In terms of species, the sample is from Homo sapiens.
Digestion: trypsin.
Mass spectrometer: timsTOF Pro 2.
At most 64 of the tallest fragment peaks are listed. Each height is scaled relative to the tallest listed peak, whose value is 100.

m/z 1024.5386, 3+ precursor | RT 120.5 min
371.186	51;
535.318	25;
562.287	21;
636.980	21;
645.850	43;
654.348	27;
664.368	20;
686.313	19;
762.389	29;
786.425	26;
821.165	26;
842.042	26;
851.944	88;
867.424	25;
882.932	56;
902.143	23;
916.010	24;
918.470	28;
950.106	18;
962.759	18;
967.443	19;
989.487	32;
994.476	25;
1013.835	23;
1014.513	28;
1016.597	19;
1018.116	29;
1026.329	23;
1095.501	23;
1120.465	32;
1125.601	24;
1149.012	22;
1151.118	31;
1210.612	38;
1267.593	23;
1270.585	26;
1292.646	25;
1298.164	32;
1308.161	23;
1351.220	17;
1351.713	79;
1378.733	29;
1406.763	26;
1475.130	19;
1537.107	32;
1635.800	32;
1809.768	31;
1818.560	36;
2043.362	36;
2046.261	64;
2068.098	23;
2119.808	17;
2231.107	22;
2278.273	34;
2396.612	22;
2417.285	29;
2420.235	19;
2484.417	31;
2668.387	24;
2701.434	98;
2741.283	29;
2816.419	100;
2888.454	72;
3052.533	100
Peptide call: LAADPSVVNLGQGFPDISPPTYVKEELSK (prob. 60%)
Observed mass: 3070.594 Da
Explained peaks:
m/z 645.850: y11++
m/z 851.944: y15++
m/z 2701.434: y25
m/z 1351.220: y25++
m/z 2816.419: y26 +D
m/z 371.186: b4
m/z 654.348: b7 +PSV
m/z 1351.713: b14-H2O